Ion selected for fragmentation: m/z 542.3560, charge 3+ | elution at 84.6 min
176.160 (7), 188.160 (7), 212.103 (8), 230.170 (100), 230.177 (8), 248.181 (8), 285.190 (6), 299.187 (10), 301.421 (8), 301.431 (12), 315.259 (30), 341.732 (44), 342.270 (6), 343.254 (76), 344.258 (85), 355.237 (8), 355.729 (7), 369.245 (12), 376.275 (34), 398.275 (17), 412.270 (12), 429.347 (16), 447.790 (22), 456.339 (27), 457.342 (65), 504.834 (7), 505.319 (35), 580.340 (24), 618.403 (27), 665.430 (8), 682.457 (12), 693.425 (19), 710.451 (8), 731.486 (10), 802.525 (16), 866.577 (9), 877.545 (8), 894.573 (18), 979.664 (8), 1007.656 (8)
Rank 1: (tmt)-RPNIIALLEK(tmt) [firm]
Formula: C69[13C]8H135N17[15N]2O18
Calculated mass: 1624.0442 Da
Precursor mass error: +1.2 ppm
Share of listed intensity explained: 45%
Neutral mass: 1624.046 Da
Order taken from the database: R1-N3
Peak labels:
176.160 7 unknown
188.160 7 unknown
212.103 8 unknown
230.170 100 cleaved tag
230.177 8 unknown
248.181 8 unknown
285.190 6 unknown
299.187 10 b_3++
301.421 8 unknown
301.431 12 unknown
315.259 30 unknown
341.732 44 unknown
342.270 6 unknown
343.254 76 unknown
344.258 85 unknown
355.237 8 unknown
355.729 7 b_4++
369.245 12 unknown
376.275 34 y_1
398.275 17 unknown
412.270 12 b_5++
429.347 16 unknown
447.790 22 b_6++
456.339 27 unknown
457.342 65 unknown
504.834 7 unknown
505.319 35 y_2
580.340 24 b_3-NH3
618.403 27 y_3
665.430 8 unknown
682.457 12 a_4
693.425 19 b_4-NH3
710.451 8 b_4
731.486 10 y_4
802.525 16 y_5
866.577 9 a_6
877.545 8 b_6-NH3
894.573 18 b_6
979.664 8 a_7
1007.656 8 b_7

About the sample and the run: Species: Mus musculus. The sample: run type: fraction series; material: hippocampus; time: 12 months of age; extract: RIPA-insoluble fraction (8 M urea, 2% SDS); tmt mix: wild type and N40K transgenic; fraction: 32. The proteins were cleaved with trypsin. Fragment spectra were generated by HCD and measured on Q Exactive HF.